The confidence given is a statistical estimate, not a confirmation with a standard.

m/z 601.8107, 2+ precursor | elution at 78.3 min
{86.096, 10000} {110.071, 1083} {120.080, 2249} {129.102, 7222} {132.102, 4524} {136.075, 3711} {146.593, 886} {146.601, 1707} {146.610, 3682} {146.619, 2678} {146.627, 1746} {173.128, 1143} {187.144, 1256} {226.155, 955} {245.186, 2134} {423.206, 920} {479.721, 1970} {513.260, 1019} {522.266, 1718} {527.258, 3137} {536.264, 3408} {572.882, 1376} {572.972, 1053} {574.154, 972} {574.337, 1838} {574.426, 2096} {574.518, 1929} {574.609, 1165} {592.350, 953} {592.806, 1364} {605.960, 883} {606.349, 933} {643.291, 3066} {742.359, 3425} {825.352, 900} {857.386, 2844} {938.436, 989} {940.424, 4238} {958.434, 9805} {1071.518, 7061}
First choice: KMYGYVDTLL - 0.99
Elemental formula: C56H87N11O16S | Monoisotopic mass: 1201.6053 Da | Precursor mass error: +1.3 ppm | Intensity explained: 59% | Cleavages seen: 6 of 9 | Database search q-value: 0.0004 | From protein: General transcription factor 3C polypeptide 3 (GTF3C3, Q9Y5Q9) | Residues: 548-557 | Taxon: Homo sapiens | Order not shown by the fragments: K1-Y3, G4-Y5
Ion assignments: 132.102 = y1, 245.186 = y2, 423.206 = b3, 643.291 = b5, 742.359 = b6, 857.386 = b7, 958.434 = b8, 479.721 = b8²⁺, 1071.518 = b9, 536.264 = b9²⁺, 940.424 = b8-H2O, 527.258 = b9-H2O²⁺, 592.806 = p-H2O²⁺, 86.096 = Imm-L/I, 136.075 = Imm-Y

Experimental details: Derived from Homo sapiens. Digestion enzyme: none used. Setup: Orbitrap Fusion, HCD.